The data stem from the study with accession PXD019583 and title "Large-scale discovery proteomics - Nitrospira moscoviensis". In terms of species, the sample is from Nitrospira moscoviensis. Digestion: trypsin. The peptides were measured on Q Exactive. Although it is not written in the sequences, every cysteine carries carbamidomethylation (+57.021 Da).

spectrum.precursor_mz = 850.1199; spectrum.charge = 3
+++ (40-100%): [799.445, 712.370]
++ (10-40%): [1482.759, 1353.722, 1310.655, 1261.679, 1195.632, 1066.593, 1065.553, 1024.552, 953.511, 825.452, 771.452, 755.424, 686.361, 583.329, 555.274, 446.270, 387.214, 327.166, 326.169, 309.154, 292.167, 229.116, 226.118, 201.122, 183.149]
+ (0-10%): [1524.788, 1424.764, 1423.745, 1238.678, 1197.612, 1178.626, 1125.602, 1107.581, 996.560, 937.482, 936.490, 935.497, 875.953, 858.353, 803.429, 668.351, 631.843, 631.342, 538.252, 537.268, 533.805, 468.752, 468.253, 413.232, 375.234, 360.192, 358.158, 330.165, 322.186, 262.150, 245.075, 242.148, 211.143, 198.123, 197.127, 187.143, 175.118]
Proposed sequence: MVRPTTIPQTLDELQIEHAISR - 0.99
Mods: none; Monoisotopic mass: 2547.3479 Da; Precursor mass error: -3.9 ppm; Matched intensity: 81%; Bonds covered: 16 of 21; Species: Nitrospira moscoviensis; Residues the ladder does not order: M1-R3, P4-T6, P8-Q9
Peaks accounted for:
799.445,b_7
712.370,y_6
825.452,y_7
771.452,a_7
953.511,y_8
583.329,y_5
226.118,internal PQ
1310.655,y_11
183.149,internal IP-CO
1066.593,y_9
555.274,internal PQTLD
327.166,internal PQT
446.270,y_4
309.154,internal PQT-H2O
1024.552,b_9
686.361,b_6
292.167,y_5²⁺
1195.632,y_10
387.214,b_3
201.122,internal IS
229.116,internal LD
1482.759,b_13
1353.722,b_12
211.143,internal IP
262.150,y_2
175.118,y_1
375.234,y_3
1125.602,b_10
936.490,y_8-NH3
935.497,y_8-H2O
245.075,internal DE
1524.788,y_13
1423.745,y_12
413.232,y_7²⁺
330.165,internal TLD
358.158,internal LDE
1238.678,b_11
533.805,y_9²⁺
198.123,internal PQ-CO
668.351,b_6-H2O
468.253,y_8-H2O²⁺
322.186,internal HAI
996.560,a_9
242.148,internal LQ
1107.581,b_10-H2O